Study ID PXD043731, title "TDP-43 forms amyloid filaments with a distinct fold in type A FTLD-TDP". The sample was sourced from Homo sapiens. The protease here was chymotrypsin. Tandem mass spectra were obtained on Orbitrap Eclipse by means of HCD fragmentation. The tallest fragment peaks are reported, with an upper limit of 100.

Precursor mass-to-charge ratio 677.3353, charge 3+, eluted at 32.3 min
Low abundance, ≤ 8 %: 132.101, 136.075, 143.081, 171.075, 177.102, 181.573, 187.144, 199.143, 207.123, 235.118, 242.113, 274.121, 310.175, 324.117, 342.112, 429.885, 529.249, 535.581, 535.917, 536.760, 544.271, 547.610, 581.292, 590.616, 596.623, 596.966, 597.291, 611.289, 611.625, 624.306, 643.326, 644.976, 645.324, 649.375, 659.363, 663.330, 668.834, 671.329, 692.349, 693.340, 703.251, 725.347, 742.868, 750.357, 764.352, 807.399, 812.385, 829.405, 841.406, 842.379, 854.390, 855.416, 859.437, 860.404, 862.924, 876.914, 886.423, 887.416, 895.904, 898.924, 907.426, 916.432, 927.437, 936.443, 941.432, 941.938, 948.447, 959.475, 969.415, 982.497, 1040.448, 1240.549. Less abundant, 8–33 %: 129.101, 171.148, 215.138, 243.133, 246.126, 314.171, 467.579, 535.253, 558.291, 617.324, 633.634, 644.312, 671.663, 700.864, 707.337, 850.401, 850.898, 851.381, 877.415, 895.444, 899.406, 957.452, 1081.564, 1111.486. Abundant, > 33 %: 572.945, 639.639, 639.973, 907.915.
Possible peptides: {"VVDSNDRERVNEAREEL": 0.99}
Mods: none
Molecular formula: C81H136N28O33
Calculated mass: 2028.9825 Da
Error: +0.8 ppm
Share of listed intensity explained: 36%
Backbone bonds with an ion: 9 of 16
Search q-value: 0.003
Ions assigned: 132.101 = y1, 171.148 = a2, 199.143 = b2, 243.133 = y2-H2O, 314.171 = b3, 558.291 = y9²⁺, 572.945 = y14³⁺, 611.289 = y15³⁺, 611.625 = y15³⁺+i, 617.324 = y5, 644.312 = y16³⁺, 671.329 = precursor-H2O³⁺, 671.663 = precursor-NH3³⁺, 692.349 = y11-NH3²⁺, 700.864 = y11²⁺, 707.337 = b12²⁺, 812.385 = b14-NH3²⁺, 850.401 = y14-NH3²⁺, 850.898 = y14-NH3²⁺+i, 860.404 = y7, 876.914 = b15-NH3²⁺, 877.415 = b15-NH3²⁺+i, 907.426 = y15-H2O²⁺, 907.915 = y15-NH3²⁺, 916.432 = y15²⁺, 941.432 = b16-NH3²⁺, 941.938 = b16-NH3²⁺+i, 957.452 = y16-NH3²⁺, 959.475 = y8